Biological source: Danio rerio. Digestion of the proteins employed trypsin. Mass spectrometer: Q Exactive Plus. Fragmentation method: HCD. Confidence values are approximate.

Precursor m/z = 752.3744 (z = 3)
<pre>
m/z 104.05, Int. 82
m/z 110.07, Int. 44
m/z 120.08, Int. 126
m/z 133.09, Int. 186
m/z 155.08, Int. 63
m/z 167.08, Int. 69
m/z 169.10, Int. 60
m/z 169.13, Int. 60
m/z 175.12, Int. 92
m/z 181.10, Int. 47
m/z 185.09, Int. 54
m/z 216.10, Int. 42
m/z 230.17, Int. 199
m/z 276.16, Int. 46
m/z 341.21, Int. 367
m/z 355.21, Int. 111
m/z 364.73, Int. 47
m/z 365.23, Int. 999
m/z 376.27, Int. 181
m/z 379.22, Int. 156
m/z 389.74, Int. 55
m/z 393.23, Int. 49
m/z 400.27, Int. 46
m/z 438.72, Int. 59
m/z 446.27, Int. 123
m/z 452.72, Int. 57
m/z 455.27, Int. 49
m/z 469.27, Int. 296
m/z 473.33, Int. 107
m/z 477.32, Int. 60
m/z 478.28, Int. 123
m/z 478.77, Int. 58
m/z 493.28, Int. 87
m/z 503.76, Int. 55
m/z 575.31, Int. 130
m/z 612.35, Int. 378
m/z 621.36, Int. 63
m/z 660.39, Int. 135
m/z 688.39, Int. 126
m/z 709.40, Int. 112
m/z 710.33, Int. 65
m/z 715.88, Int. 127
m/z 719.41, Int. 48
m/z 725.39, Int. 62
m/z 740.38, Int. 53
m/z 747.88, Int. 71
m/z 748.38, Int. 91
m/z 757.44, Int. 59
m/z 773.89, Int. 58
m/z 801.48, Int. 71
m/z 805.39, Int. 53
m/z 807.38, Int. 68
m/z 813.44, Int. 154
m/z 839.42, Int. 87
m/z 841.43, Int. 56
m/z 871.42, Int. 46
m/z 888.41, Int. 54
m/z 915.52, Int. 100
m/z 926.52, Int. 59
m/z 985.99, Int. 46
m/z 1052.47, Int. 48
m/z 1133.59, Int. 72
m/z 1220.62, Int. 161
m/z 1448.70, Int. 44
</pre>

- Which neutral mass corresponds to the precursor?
  Computed: 2254.101 Da. Method: (m/z − 1.00728) × 3.

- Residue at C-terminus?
  Arginine, R.

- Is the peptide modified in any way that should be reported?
  Yes, record a TMT 6/10/11-plex tag on the N-terminus and phosphorylation on T4.

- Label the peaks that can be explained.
  175.12 → y1 +R
276.16 → y2 +T
446.27 → y4 +GL
575.31 → y5 +E
688.39 → y6 +L
801.48 → y7 +L
915.52 → y8 +N
1133.59 → y10 +SM
1220.62 → y11 +S
1448.70 → y13 +PM
400.27 → b2 +[+229.1629]-AV
710.33 → b4 +ET[+79.9663]
807.38 → b5 +P
612.35 → b4-H3PO4
709.40 → b5-H3PO4
104.05 → imm M
230.17 → whole tag

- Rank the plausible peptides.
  {"[+229.1629]-AVET[+79.9663]PPMSSMNLLEGLTR": "very strong, 99%"}

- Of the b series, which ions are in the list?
  b2, b4 and b5.

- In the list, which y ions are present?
  y1, y2, y4, y5, y6, y7, y8, y10, y11 and y13.

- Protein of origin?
  GTPase-activating protein and VPS9 domain-containing protein 1 (gapvd1, A0A8M3B237), residues 387 to 404.